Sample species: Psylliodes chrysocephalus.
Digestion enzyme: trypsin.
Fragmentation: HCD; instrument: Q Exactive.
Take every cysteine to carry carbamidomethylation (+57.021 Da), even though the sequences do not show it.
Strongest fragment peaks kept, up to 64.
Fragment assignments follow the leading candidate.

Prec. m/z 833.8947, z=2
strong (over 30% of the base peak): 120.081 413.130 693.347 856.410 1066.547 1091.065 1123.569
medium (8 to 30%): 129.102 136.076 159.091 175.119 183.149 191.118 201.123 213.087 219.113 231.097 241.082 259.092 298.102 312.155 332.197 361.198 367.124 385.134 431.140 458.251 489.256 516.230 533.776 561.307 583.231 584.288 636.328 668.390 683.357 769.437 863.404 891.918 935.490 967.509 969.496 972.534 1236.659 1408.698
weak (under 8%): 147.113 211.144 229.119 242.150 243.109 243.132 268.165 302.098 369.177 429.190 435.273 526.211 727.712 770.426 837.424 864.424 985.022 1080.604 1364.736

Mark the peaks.
120.081 immonium F
136.076 immonium Y
159.091 immonium W
175.119 y1+
183.149 internal-PI-CO
201.123 internal-DL-CO
211.144 internal-PI
229.119 internal-DL
231.097 a2+
241.082 b2-H2O+
259.092 b2+
268.165 internal-LGP
298.102 b3-H2O+
302.098 internal-EGD
361.198 y2+
413.130 b4-H2O+
431.140 b4+
489.256 y3+
526.211 b5-H2O+
533.776 y8++
583.231 b6-H2O+
636.328 y4+
693.347 y5+
856.410 y6+
969.496 y7+
1066.547 y8+
1123.569 y9+
1236.659 y10+
1408.698 y12+

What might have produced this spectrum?
EEGDLGPIYGFQWR
How sure: confident, 99%

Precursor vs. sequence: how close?
The mass error is -2.3 ppm, as the calculated m/z is 833.8966.

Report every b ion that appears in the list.
b2 and b4.

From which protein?
Thymidylate synthase (PSYICH_LOCUS6536, A0A9P0GDT3), residues 199 to 212.

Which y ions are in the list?
y1, y2, y3, y4, y5, y6, y7, y8, y9, y10 and y12.